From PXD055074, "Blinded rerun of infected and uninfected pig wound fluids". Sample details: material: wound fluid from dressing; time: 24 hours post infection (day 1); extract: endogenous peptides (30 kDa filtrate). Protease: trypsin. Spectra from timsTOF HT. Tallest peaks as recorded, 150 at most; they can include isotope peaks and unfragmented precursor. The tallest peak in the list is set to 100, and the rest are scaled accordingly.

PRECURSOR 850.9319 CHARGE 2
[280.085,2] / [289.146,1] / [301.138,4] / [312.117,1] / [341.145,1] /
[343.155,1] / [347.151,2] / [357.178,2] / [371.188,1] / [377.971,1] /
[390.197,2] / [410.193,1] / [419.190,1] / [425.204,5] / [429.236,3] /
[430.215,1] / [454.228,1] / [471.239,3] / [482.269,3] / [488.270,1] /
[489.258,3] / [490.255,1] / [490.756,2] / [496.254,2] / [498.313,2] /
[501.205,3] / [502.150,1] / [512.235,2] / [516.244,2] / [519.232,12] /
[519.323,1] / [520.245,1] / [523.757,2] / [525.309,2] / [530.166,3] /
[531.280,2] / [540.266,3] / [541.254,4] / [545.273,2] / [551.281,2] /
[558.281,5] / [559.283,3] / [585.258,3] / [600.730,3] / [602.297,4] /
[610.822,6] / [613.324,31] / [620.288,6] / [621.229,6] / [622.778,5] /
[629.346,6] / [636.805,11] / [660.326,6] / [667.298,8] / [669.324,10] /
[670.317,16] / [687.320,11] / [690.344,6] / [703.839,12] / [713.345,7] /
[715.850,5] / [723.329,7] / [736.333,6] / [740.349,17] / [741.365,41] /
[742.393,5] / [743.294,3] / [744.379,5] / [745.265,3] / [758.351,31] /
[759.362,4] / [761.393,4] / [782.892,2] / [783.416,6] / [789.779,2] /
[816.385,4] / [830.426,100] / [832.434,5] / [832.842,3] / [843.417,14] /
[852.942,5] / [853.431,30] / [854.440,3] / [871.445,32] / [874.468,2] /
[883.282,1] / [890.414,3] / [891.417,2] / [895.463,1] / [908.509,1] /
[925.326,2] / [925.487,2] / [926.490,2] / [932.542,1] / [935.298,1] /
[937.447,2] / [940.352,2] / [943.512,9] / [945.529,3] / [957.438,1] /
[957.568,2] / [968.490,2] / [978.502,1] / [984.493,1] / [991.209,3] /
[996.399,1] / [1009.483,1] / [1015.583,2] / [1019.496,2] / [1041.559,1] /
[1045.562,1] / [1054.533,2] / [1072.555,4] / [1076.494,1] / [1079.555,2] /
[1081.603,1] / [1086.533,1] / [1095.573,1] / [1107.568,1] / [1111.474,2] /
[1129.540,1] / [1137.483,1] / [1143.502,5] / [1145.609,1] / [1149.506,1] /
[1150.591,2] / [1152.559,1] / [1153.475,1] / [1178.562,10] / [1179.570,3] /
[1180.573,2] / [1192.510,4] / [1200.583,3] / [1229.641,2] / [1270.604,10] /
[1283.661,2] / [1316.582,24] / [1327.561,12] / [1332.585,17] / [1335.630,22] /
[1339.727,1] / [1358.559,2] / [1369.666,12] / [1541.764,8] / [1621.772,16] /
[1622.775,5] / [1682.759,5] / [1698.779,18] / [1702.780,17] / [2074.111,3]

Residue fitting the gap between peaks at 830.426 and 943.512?
The gap comes to 113.086. The residue that fits is leucine or isoleucine (L/I), residue mass 113.084.

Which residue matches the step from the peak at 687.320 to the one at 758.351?
They sit 71.031 apart, and that matches alanine (A) (residue mass 71.037).

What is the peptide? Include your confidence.
SVELEEALPLTTAEGAA - 99%

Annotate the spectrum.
{"830.43": "y9", "871.45": "b8", "613.32": "PLTTAE internal", "758.35": "b7", "853.43": "b8-18", "740.35": "b7-18", "519.23": "y6", "687.32": "b6", "943.51": "y10", "620.29": "y7", "558.28": "b5", "854.44": "b8-18 13C", "429.24": "b4", "559.28": "b5 13C", "540.27": "b5-18", "925.49": "y10-18", "347.15": "y4", "968.49": "b9", "926.49": "y10-18 13C", "1283.66": "b12"}